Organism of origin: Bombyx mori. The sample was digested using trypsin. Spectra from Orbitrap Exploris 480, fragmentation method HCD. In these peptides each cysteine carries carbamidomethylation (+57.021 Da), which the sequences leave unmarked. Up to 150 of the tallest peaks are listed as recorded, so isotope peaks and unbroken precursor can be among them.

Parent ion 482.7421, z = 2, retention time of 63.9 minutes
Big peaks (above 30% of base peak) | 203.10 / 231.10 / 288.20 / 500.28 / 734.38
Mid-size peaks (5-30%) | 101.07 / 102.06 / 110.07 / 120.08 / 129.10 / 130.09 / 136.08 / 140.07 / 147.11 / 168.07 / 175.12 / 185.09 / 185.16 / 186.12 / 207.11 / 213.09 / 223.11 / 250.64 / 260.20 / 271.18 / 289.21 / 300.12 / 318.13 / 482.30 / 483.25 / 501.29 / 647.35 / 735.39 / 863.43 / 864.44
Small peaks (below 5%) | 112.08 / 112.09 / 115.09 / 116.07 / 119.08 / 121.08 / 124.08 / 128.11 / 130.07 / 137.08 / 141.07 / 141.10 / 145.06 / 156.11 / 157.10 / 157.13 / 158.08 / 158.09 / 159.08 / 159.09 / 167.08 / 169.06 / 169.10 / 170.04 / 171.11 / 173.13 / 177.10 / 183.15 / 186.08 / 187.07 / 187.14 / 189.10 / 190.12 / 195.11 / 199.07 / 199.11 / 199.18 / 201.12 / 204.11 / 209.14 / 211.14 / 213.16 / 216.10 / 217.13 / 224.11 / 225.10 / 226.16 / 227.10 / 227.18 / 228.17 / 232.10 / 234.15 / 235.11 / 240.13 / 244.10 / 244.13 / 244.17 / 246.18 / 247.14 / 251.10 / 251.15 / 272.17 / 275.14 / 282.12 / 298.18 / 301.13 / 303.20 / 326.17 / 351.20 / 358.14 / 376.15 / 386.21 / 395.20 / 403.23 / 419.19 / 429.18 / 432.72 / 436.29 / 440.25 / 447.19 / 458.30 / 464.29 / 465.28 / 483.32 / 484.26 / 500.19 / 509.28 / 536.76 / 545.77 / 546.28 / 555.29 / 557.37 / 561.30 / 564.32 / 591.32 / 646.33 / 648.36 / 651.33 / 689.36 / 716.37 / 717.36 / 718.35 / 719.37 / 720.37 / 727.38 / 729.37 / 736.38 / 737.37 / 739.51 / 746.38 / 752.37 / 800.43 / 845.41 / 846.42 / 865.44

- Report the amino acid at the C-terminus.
  Arginine [R].

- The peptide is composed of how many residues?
  It contains 8 residues.

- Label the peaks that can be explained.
  102.06 imm E | 112.09 imm R-NH3 | 120.08 imm F | 121.08 imm F isotope | 158.09 y1-NH3 | 175.12 y1 | 203.10 a2 | 204.11 a2 isotope | 207.11 SF-CO internal | 213.09 b2-H2O | 231.10 b2 | 232.10 b2 isotope | 235.11 SF internal | 250.64 y4++ | 251.15 y4++ isotope | 271.18 y2-NH3 | 288.20 y2 | 289.21 y2 isotope | 300.12 b3-H2O | 318.13 b3 | 326.17 PDL internal | 386.21 y3-NH3 | 403.23 y3 | 447.19 b4-H2O | 500.28 y4 | 501.29 y4 isotope | 647.35 y5 | 648.36 y5 isotope | 716.37 y6-H2O | 717.36 y6-NH3 | 734.38 y6 | 735.39 y6 isotope | 845.41 y7-H2O | 846.42 y7-H2O isotope | 863.43 y7

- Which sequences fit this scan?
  {"TESFPDLR": "confident"}